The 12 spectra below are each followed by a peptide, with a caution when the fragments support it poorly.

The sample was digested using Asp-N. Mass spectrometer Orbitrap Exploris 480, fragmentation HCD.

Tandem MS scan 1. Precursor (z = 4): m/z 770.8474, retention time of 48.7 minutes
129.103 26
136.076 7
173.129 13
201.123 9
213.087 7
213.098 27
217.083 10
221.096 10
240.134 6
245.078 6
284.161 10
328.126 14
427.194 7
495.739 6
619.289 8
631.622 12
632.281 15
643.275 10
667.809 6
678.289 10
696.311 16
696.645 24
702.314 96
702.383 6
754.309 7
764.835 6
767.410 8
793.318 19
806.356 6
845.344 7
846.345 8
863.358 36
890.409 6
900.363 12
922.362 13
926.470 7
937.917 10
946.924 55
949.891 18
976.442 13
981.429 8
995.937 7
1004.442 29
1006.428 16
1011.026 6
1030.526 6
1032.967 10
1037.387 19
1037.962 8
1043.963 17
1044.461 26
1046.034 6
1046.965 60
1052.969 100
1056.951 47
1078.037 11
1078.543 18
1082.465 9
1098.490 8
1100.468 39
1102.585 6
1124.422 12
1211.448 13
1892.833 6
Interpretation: DEKMQSSGIPN(+0.98)GGHIRQESQEQSEVDHG - very likely
Peak identities: 1052.969 y19²⁺, 702.314 y19³⁺, 946.924 y17²⁺, 863.358 b8, 1004.442 y18²⁺, 213.098 y2, 1044.461 y19-NH3²⁺, 1043.963 y19-H2O²⁺, 328.126 y3, 976.442 b9, 900.363 y8, 631.622 y17³⁺, 937.917 y17-H2O²⁺, 217.083 a2, 643.275 y6, 846.345 b8-H2O+i, 213.087 int PN(+0.98), 754.309 y7-NH3, 845.344 b8-H2O, 995.937 y18-NH3²⁺, 427.194 y4, 245.078 b2, 764.835 y13²⁺, 1892.833 y17

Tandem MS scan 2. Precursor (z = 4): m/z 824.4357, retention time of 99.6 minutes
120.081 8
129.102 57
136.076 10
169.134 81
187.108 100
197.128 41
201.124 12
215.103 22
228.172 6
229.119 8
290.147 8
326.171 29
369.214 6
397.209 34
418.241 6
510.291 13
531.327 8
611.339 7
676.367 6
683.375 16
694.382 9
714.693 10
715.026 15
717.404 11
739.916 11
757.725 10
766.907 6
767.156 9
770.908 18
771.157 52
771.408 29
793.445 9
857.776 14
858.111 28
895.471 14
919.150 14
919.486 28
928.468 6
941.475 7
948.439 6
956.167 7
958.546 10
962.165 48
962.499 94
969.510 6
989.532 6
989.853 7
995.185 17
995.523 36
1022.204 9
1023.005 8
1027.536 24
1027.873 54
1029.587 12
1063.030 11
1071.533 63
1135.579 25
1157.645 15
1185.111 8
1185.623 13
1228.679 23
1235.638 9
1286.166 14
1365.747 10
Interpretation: DVPVEALTTVKPYC(+57.02)NEIHAQAQLWLKRD - very likely
Peak identities: 187.108 a2, 962.499 y24³⁺+i, 169.134 int VP-CO, 1071.533 y17²⁺, 1027.873 y26³⁺+i, 771.157 y26⁴⁺+i, 962.165 y24³⁺, 197.128 int VP, 995.523 y25³⁺+i, 397.209 int PVEA, 326.171 int PVE, 771.408 y26⁴⁺+2i, 858.111 y21³⁺+i, 919.486 y23³⁺+i, 1135.579 y18²⁺, 1027.536 y26³⁺, 1228.679 y10, 215.103 b2, 770.908 y26⁴⁺, 995.185 y25³⁺, 683.375 y11²⁺, 715.026 y17³⁺+i, 1157.645 y9, 895.471 y22³⁺, 857.776 y21³⁺, 1286.166 y21²⁺, 919.150 y23³⁺, 510.291 int PVEAL, 1185.623 y19²⁺+i, 1029.587 y8, 201.124 int TV, 717.404 y5, 739.916 y12²⁺, 1365.747 y11, 958.546 y7, 136.076 immonium Y, 714.693 y17³⁺, 1235.638 y20²⁺, 531.327 y4, 229.119 int VE, 290.147 y2, 1185.111 y19²⁺, 1023.005 y16²⁺, 611.339 int PVEALT, 941.475 y15²⁺, 228.172 int VK, 418.241 y3

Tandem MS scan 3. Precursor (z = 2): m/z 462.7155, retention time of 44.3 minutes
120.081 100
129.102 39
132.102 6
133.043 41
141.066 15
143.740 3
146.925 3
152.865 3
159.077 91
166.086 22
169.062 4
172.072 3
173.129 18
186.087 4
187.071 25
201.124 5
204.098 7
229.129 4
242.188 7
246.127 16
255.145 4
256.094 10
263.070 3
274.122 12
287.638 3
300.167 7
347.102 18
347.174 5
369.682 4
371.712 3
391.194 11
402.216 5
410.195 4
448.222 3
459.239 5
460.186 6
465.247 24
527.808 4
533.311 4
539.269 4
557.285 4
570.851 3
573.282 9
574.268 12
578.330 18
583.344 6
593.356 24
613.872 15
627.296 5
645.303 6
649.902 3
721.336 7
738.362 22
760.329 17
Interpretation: DAC(+57.02)LKGNF - near certain
Peak identities: 120.081 immonium F, 159.077 a2, 133.043 immonium C(cam), 187.071 b2, 465.247 y4, 738.362 y6, 166.086 y1, 578.330 y5, 347.102 b3, 246.127 int C(+57.02)L-CO, 274.122 int C(+57.02)L, 242.188 int LK, 300.167 int KGN, 721.336 y6-NH3, 645.303 b6, 460.186 b4, 459.239 int C(+57.02)LKG, 402.216 int C(+57.02)LK, 627.296 b6-H2O, 169.062 b2-H2O, 369.682 y6²⁺, 172.072 int GN, 448.222 y4-NH3

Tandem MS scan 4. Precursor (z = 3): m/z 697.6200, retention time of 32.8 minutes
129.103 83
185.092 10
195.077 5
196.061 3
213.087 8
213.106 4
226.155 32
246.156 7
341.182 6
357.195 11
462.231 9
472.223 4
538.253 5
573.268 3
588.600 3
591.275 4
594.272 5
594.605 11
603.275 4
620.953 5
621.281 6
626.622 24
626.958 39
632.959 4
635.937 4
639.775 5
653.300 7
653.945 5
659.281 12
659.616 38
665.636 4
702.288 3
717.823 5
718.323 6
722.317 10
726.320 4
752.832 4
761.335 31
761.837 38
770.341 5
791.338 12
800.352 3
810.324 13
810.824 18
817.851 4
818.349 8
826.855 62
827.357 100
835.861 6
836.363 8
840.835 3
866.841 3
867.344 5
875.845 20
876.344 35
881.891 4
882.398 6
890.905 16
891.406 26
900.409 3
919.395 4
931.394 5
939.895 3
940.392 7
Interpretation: DPKMSETERQS(+79.97)MESERA - near certain
Peak identities: 827.357 y14-H3PO4²⁺+i, 826.855 y14-H3PO4²⁺, 761.837 y13-H3PO4²⁺+i, 876.344 y14²⁺+i, 761.335 y13-H3PO4²⁺, 891.406 y15-H3PO4²⁺+i, 875.845 y14²⁺, 810.824 y13²⁺+i, 890.905 y15-H3PO4²⁺, 810.324 y13²⁺, 659.281 y16³⁺, 791.338 y7-H3PO4, 357.195 int PKM, 722.317 y6, 185.092 a2, 462.231 y4, 213.087 b2, 653.300 y11-H3PO4²⁺, 246.156 y2, 341.182 b3, 718.323 y12-H3PO4²⁺+i, 717.823 y12-H3PO4²⁺, 195.077 b2-H2O, 867.344 y14-H2O²⁺+i, 538.253 y9-H3PO4²⁺, 472.223 b4, 591.275 y5, 919.395 y8-H3PO4, 702.288 y11²⁺, 939.895 y15²⁺, 866.841 y14-H2O²⁺, 573.268 y5-H2O

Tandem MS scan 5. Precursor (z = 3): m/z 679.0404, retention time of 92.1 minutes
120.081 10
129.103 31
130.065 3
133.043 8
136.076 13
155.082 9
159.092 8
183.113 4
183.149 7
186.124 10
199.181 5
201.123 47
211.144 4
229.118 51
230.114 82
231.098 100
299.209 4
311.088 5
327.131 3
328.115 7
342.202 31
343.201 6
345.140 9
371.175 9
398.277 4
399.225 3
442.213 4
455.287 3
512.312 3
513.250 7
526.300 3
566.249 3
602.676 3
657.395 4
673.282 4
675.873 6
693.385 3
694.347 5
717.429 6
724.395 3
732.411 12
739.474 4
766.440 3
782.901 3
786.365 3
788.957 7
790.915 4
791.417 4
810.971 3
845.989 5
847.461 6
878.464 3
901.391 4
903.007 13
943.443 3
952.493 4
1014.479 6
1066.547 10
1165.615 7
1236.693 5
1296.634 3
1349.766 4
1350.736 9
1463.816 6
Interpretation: DLIIGKVSTALKGHWANPD - very likely
Peak identities: 231.098 y2, 229.118 b2, 201.123 a2, 342.202 b3, 903.007 b17²⁺, 186.124 int GK, 345.140 y3, 159.092 immonium W, 328.115 y3-NH3, 847.461 y16²⁺, 717.429 b14²⁺, 845.989 b16²⁺, 398.277 int IGKV, 791.417 y15²⁺+i, 299.209 int IGK, 739.474 b7, 790.915 y15²⁺, 1296.634 y12, 455.287 b4, 327.131 y3-H2O, 512.312 b5

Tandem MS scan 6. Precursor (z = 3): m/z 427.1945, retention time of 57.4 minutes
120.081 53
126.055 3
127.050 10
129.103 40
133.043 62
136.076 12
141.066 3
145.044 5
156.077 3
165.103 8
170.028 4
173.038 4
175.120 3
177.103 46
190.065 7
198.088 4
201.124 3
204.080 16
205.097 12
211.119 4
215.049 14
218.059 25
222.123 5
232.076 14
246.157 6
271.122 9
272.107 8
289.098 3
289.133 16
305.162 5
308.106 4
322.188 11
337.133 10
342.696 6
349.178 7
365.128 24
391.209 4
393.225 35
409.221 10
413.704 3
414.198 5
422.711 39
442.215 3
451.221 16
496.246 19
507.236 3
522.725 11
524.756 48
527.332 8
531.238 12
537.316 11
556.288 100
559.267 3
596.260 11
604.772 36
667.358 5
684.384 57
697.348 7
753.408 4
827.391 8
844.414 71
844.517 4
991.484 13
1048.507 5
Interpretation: AC(+57.02)GFC(+57.02)KYARF - near certain
Peak identities: 556.288 y4, 844.414 y6, 133.043 immonium C(cam), 684.384 y5, 120.081 immonium F, 524.756 y8²⁺, 177.103 int GF-CO, 422.711 y6²⁺, 604.772 y9²⁺, 393.225 y3, 218.059 int C(+57.02)G, 365.128 int C(+57.02)GF, 496.246 y7²⁺, 204.080 a2, 289.133 int C(+57.02)K, 232.076 b2, 991.484 y7, 205.097 int GF, 136.076 immonium Y, 322.188 y2, 596.260 y9-NH3²⁺, 827.391 y6-NH3, 190.065 int C(+57.02)G-CO, 342.696 y5²⁺, 667.358 y5-NH3, 305.162 y2-NH3, 1048.507 y8, 414.198 y6-NH3²⁺, 391.209 int YAR, 308.106 int FC(+57.02), 289.098 b3

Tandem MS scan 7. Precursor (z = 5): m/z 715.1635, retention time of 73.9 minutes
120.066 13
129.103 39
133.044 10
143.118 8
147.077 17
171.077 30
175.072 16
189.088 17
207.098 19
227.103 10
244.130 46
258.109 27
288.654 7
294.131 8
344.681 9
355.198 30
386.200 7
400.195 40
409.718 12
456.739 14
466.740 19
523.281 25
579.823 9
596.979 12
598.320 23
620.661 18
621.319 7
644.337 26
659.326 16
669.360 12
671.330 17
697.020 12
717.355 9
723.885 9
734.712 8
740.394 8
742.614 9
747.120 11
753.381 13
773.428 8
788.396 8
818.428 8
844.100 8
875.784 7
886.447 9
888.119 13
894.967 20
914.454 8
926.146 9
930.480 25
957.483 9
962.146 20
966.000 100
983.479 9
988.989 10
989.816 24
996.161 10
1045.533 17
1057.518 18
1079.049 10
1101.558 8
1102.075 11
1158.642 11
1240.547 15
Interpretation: DRVYHQLMGHRPQLEN(+0.98)LLC(+57.02)KVNEAAPEKPQ - likely or DRVYHQLMGHRPQ(+0.98)LENLLC(+57.02)KVNEAAPEKPQ - long shot
These differ only in where the modification sits.
Peak identities (top candidate): 244.130 y2, 400.195 b6²⁺, 355.198 y3-NH3, 598.320 y5, 671.330 b5, 147.077 y1, 659.326 b16³⁺, 456.739 b7²⁺, 697.020 b17³⁺, 669.360 y6, 227.103 y2-NH3, 133.044 immonium C(cam), 983.479 y9, 1101.558 b18²⁺, 740.394 y7, 734.712 b18³⁺

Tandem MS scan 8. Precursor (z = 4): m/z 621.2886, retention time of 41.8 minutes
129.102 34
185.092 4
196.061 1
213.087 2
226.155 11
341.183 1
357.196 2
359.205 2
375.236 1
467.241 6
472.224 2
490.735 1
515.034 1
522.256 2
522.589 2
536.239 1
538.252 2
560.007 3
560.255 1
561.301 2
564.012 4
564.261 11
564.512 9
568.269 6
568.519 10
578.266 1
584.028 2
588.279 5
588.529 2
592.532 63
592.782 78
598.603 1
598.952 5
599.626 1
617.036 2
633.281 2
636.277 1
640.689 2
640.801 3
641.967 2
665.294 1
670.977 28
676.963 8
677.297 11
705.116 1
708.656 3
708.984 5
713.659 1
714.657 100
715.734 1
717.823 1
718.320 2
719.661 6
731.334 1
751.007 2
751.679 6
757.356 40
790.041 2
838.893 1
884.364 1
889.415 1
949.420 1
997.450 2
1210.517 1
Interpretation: DPKMSETERQSMESERADRSL - near certain
Peak identities: 714.657 y18³⁺, 592.782 y20⁴⁺+i, 592.532 y20⁴⁺, 757.356 y19³⁺, 670.977 y17³⁺, 226.155 int PK, 568.519 y19⁴⁺+i, 568.269 y19⁴⁺, 467.241 y8²⁺, 598.952 y15³⁺, 588.279 y10-H2O²⁺, 185.092 a2, 640.801 y11²⁺, 641.967 y16³⁺, 359.205 y6²⁺, 997.450 y17-NH3²⁺, 213.087 b2, 561.301 y5, 522.589 y13³⁺+i, 357.196 int PKM, 522.256 y13³⁺, 617.036 p-NH3⁴⁺, 472.224 b4, 375.236 y3, 341.183 b3, 889.415 y15-NH3²⁺, 838.893 y14-NH3²⁺

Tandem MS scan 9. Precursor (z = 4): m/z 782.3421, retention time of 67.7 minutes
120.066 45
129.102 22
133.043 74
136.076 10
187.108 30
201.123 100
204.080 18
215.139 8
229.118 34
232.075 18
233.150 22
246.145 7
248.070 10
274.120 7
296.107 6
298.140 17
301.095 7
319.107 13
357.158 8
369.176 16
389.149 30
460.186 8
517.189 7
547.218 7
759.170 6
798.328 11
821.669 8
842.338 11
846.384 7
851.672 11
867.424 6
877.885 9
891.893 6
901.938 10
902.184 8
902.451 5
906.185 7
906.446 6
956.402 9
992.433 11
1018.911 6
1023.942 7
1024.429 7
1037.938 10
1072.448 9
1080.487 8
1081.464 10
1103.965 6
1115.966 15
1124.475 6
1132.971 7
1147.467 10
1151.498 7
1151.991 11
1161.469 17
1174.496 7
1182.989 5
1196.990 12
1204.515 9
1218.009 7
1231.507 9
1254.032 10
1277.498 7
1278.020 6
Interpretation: DLC(+57.02)ASC(+57.02)YESGATTTRHTTDHPMQC(+57.02)ILT - very likely
Peak identities: 201.123 a2, 133.043 immonium C(cam), 120.066 y1, 229.118 b2, 389.149 b3, 233.150 y2, 319.107 int C(+57.02)AS, 136.076 immonium Y, 956.402 b17²⁺, 215.139 y2-H2O, 460.186 b4, 357.158 int PMQ, 1132.971 b20²⁺, 517.189 int PMQC(+57.02), 301.095 int C(+57.02)AS-H2O, 547.218 b5

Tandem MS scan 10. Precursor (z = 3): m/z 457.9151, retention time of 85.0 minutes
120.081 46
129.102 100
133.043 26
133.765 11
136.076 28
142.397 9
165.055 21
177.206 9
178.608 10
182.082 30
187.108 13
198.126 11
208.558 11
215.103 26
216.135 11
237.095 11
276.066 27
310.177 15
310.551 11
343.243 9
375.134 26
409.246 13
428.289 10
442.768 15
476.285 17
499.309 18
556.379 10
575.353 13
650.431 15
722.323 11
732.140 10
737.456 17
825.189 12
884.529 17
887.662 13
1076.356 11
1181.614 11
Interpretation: C(+57.02)DVLFSKLVKY - near certain
Peak identities: 120.081 immonium F, 182.082 y1, 136.076 immonium Y, 276.066 b2, 133.043 a1, 215.103 int DV, 375.134 b3, 499.309 y8²⁺, 737.456 y6, 476.285 int LFSK, 884.529 y7, 310.177 y2, 650.431 y5, 442.768 y7²⁺, 187.108 int DV-CO, 409.246 y3, 722.323 b6, 198.126 int SK-H2O, 216.135 int SK, 428.289 int SKLV

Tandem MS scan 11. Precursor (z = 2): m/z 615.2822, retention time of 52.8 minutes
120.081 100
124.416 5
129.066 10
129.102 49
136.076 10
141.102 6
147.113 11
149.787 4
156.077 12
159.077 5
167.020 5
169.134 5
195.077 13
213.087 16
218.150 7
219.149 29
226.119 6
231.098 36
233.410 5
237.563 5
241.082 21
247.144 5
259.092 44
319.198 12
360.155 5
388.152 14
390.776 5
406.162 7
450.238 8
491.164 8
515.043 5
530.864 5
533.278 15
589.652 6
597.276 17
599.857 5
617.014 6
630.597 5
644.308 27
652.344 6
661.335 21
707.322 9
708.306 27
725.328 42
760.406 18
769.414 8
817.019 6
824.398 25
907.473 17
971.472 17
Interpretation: EEFVQM(+15.99)MTAK - very likely or EEFVQMM(+15.99)TAK - long shot
These differ only in where the modification sits.
Peak identities (top candidate): 120.081 immonium F, 129.102 y1-H2O, 259.092 b2, 725.328 y6, 231.098 a2, 219.149 int FV-CO, 708.306 y6-NH3, 824.398 y7, 241.082 b2-H2O, 661.335 y6-CH4SO, 760.406 y7-CH4SO, 907.473 y8-CH4SO, 597.276 y5, 971.472 y8, 533.278 y5-CH4SO, 388.152 b3-H2O, 319.198 y3, 147.113 y1, 707.322 y6-H2O, 450.238 y4, 406.162 b3, 218.150 y2, 247.144 int FV

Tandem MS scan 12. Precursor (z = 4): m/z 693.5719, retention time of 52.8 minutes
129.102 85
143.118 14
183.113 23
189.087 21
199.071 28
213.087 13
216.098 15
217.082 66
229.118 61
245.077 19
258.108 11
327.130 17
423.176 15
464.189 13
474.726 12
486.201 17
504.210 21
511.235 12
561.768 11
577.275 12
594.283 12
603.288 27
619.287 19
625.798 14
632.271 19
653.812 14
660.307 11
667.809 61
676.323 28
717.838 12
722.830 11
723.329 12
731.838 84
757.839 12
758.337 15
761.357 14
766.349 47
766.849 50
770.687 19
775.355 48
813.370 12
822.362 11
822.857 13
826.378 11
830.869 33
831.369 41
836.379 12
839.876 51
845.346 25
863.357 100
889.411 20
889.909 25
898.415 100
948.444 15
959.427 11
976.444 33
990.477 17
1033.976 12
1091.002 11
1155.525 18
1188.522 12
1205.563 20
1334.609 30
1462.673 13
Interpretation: DEKMQSSGIPN(+0.98)GGHIRQESQEQSEV - likely
Peak identities: 863.357 b8, 898.415 y16²⁺, 217.082 a2, 229.118 y2-H2O, 976.444 b9, 889.909 y16-NH3²⁺, 845.346 b8-H2O, 504.210 b4, 889.411 y16-H2O²⁺, 245.077 b2, 632.271 b5, 770.687 b21³⁺, 1155.525 b21²⁺, 327.130 int PN(+0.98)GG, 486.201 b4-H2O, 948.444 a9, 423.176 b8-H2O²⁺, 464.189 int PN(+0.98)GGH, 813.370 b22³⁺, 1188.522 b11, 577.275 int PN(+0.98)GGHI, 1091.002 b20²⁺